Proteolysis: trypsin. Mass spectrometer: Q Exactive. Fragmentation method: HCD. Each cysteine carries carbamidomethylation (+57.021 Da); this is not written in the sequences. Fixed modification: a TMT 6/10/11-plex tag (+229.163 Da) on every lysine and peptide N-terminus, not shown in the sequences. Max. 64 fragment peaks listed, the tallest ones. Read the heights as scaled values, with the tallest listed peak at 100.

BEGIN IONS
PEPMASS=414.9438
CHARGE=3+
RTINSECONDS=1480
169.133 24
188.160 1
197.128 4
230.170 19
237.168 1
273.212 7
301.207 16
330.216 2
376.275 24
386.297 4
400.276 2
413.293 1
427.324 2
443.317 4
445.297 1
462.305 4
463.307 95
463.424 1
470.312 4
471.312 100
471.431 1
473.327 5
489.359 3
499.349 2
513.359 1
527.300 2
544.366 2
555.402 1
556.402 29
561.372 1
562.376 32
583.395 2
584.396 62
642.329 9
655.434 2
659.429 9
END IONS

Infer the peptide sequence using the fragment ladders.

At charge 3+, a precursor m/z of 414.9438 gives a neutral mass of 1241.810 Da.

y-ion ladder, read starting at the C-terminus, from H2O plus a proton (19.018):
y1 376.275: +357.257 = K(+229.16)
y2 463.307: +87.032 = S
y3 562.376: +99.069 = V
y4 659.429: +97.053 = P
MH+ - last y ion: 583.39 = a gap that this step does not resolve

b series read N-terminus first; origin at a proton (1.007):
b1 301.207: +300.200 = A with the terminal +229.16
b3 471.312: +170.105 = tentatively A + V, or G + L/I, order unknown
b4 584.396: +113.084 = L/I

So far the sequence reads A[170.105 Da]LPVSK, with masses in place of the unread parts. L = Leu or Ile.

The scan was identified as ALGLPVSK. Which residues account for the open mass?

LG weighs 170.106, for the gap of 170.105.
Its calculated mass is 1241.811 Da, and the precursor gives 1241.810.

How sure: 0.99
Interpreted peaks: internal PV-CO (169.133) | internal PV (197.128) | whole tag (230.170) | a1 (273.212) | b1 (301.207) | y4++ (330.216) | y1 (376.275) | a2 (386.297) | a3 (443.317) | y2-H2O (445.297) | y2 (463.307) | b3 (471.312) | y3-H2O (544.366) | a4 (556.402) | y3 (562.376) | b4 (584.396) | y4 (659.429)